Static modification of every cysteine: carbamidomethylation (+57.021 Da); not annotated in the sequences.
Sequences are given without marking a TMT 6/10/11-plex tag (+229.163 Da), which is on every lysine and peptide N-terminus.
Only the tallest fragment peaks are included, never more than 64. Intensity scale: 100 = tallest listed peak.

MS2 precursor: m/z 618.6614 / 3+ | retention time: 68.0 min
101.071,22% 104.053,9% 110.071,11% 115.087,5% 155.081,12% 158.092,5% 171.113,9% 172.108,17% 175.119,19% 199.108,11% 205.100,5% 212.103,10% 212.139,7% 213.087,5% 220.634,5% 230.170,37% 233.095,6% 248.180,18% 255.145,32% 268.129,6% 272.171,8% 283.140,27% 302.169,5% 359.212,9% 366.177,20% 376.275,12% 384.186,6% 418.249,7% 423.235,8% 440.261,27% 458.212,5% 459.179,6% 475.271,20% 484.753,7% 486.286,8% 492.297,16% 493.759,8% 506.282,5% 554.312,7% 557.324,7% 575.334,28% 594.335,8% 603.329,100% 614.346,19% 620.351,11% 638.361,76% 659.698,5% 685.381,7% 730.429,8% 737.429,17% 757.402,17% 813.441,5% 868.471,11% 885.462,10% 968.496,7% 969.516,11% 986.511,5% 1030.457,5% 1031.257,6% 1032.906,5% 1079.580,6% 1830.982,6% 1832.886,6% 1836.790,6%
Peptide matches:
- STGQPGQTMVPTPAPR (0.99)
PTMs: only the fixed ones
Chemical formula: C76[13C]4H133N22[15N]O25S
Precursor mass error: -2.4 ppm
Matched intensity: 68%
Cleavages seen: 12 of 15
Peak labels:
- y1, 175.12
- y2, 272.17
- y3(2+), 172.11
- y4, 440.26
- y4(2+), 220.63
- y6, 638.36
- y7, 737.43
- y8, 868.47
- y9, 969.52
- b2, 418.25
- b3, 475.27
- b4, 603.33
- b6, 757.40
- b7, 885.46
- b8, 986.51
- y1-NH3, 158.09
- y2-NH3, 255.15
- y4-NH3, 423.24
- y6-H2O, 620.35
- b8-H2O, 968.50
- a4, 575.33
- internal PG, 155.08
- internal PT-CO, 171.11
- internal PT, 199.11
- internal TM-CO, 205.10
- internal TM, 233.10
- internal GQP, 283.14
- internal TGQP, 384.19
- imm(Q), 101.07
- imm(M), 104.05
- intact tag, 230.17

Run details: organism=Mus musculus. Primary mouse lung fibroblasts were adapted for two weeks to different temperatures and medium osmolarities to study proteome and phosphoproteome adaptation to changes in water potential. Ten samples (five conditions in duplicate) were TMT-labelled, pooled and fractionated. Sample conditions: material: primary lung fibroblasts; tmt channels: control, hypoosmotic, hyperosmotic, low temperature, high temperature (duplicates) mixed in one run. The protease used was trypsin. For these measurements the instrument was Q Exactive and fragmentation was done by HCD.